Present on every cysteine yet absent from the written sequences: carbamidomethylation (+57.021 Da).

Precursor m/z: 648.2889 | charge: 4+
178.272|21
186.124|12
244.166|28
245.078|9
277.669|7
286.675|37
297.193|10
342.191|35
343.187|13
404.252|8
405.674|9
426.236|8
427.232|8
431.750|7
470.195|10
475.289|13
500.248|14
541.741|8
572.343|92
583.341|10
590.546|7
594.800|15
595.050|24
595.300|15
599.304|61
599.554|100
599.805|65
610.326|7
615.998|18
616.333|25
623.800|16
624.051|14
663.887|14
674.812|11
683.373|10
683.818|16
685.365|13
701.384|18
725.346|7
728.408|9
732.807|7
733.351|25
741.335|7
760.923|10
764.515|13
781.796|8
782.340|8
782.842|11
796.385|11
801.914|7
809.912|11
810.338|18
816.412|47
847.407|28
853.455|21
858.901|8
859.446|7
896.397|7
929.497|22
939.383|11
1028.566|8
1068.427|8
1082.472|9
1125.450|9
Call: KGNAEGS[Phospho]S[Phospho]DEEGKLVIDEPAKEK (confidence 99%)
PTMs: phosphorylation on S7 and phosphorylation on S8 | Chemical formula: C101H170N28O47P2 | Theoretical neutral mass: 2589.1248 Da | Precursor mass error: +0.6 ppm | Explained intensity: 38% | Order not shown by the fragments: K1-G2, N3-E5, G6-E10, G12-L14, K21-K23
Labelled peaks:
404.252,y3
475.289,y4
572.343,y5
286.675,y5(2+)
701.384,y6
816.412,y7
929.497,y8
1028.566,y9
663.887,y12(2+)
728.408,y13(2+)
186.124,b2
500.248,b5
781.796,b14(2+)
277.669,y5-18(2+)
683.373,y6-18
342.191,y6-18(2+)
732.807,b14-98(2+)
782.340,b15-98(2+)
896.397,b17-98(2+)
623.800,prec-98(4+)
297.193,PAK internal
426.236,EPAK internal
624.051,prec-98(4+) iso1
782.842,b15-98(2+) iso1

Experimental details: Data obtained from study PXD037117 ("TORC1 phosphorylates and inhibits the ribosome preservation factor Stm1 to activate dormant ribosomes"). The study's record names Saccharomyces cerevisiae and Homo sapiens. The sample: extract: phosphopeptides (Fe(III)-IMAC enrichment). Mass spectrometer used: Orbitrap Fusion Lumos.